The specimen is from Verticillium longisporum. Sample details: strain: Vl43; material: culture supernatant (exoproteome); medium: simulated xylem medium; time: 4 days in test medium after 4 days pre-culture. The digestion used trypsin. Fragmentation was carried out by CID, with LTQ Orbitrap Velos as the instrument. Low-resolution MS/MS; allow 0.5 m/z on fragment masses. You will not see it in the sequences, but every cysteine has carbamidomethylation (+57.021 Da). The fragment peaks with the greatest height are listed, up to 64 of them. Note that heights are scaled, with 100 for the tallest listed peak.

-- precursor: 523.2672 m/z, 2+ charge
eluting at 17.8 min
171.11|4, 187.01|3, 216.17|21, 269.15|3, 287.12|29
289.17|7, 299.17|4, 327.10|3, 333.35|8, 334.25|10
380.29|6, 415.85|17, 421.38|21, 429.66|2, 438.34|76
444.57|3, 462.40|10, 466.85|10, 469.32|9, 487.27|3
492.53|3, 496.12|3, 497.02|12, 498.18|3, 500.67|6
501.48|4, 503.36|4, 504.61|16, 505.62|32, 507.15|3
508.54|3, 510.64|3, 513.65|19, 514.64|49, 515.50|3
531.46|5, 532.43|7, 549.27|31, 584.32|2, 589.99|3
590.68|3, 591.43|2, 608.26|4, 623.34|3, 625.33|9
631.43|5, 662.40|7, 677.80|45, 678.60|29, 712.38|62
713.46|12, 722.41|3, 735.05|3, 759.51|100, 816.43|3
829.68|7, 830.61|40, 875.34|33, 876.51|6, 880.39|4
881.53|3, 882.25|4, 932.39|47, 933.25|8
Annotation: 333.35 [y3 +GTR], 462.40 [y4 +E], 662.40 [y6 +SI], 759.51 [y7 +P], 830.61 [y8 +A], 415.85 [y8++], 216.17 [b2 +TN], 287.12 [b3 +A], 584.32 [b6 +PSI], 269.15 [b3-H2O], 514.64 [precursor-H2O++]
Hits:
1. TNAPSIEGTR, probability 85%
2. TNAPISEGTR, probability 10%
These differ by one swap of neighbours.
Chemical formula: C42H72N14O17
Mass error: -0.1 ppm
Bonds covered: 5 of 9
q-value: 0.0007
Neutral mass: 1044.520 Da